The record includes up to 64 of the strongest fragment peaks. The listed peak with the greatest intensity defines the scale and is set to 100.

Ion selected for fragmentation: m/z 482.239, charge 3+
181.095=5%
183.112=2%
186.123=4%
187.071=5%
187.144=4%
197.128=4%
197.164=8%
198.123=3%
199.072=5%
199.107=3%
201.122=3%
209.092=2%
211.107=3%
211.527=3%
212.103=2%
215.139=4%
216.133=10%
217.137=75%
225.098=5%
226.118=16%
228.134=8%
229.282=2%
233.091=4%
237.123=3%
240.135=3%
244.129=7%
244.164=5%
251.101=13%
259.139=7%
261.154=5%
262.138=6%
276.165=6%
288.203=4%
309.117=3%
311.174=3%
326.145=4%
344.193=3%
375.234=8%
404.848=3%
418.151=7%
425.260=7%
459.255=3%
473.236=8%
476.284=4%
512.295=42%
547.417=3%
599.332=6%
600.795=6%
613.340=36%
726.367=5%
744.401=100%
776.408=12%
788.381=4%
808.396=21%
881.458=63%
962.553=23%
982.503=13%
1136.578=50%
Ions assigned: {"217.137": "a2", "259.139": "y2-NH3", "276.165": "y2", "375.234": "y3", "459.255": "y4-NH3", "473.236": "y8++", "476.284": "y4", "600.795": "y11++", "744.401": "y7-CH4SO", "808.396": "y7", "881.458": "y8-CH4SO", "982.503": "y9-CH4SO", "1136.578": "y11-CH4SO"}
Best match: MIGPTHGQM[+15.9949]TVTR
Estimated probability: 99%
Theoretical neutral mass: 1443.6963 Da; Backbone bonds with an ion: 6 of 12; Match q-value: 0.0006; Species: Homo sapiens; Neutral mass: 1443.695 Da; Order not shown by the fragments: M1-I2, G3-T5, G7-M9, T12-R13

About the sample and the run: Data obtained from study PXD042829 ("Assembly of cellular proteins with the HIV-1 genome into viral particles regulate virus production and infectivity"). The sample was obtained from Homo sapiens. Experimental condition: strain: SupT1; material: Flag immunoprecipitate from cell lysate. Protease: trypsin. Recorded on Q Exactive. Where isotope peaks gave a fragment's charge, it was converted to its singly charged m/z.